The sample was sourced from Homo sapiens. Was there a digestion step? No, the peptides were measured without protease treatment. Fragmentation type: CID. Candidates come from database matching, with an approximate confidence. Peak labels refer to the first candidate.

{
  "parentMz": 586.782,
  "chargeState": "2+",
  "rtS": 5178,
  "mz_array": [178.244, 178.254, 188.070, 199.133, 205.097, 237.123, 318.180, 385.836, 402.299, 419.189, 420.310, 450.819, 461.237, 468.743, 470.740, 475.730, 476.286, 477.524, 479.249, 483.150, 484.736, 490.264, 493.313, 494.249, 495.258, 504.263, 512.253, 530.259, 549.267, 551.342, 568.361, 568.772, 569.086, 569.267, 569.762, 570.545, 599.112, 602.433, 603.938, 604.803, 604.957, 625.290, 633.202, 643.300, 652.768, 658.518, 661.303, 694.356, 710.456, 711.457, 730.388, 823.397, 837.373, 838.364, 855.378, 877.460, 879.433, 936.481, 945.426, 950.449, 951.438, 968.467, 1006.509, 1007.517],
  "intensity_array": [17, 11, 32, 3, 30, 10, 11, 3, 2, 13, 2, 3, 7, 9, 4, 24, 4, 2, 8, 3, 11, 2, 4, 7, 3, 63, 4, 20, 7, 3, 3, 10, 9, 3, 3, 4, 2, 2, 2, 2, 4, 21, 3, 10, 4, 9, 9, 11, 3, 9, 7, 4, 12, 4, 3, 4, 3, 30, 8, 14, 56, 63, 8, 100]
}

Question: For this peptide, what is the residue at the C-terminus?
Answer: Tryptophan [W].

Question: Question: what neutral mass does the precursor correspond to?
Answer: Using (m/z − 1.00728) × 2, the mass is 1171.549 Da.

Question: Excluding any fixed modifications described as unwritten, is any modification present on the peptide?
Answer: No reportable modification.

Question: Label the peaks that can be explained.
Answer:
- 205.097: y1+
- 318.180: y2+
- 530.259: y4+
- 661.303: y5+
- 945.426: y7+
- 643.300: b5+
- 855.378: b7+
- 968.467: b8+
- 484.736: b8++
- 512.253: y4-H2O+
- 494.249: b4-H2O+
- 625.290: b5-H2O+
- 837.373: b7-H2O+
- 419.189: b7-H2O++
- 950.449: b8-H2O+
- 951.438: b8-NH3+
- 475.730: b8-H2O++

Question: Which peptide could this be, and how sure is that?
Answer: QVFHMPDLW [secure, 99%]

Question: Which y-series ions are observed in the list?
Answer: y1, y2, y4, y5 and y7.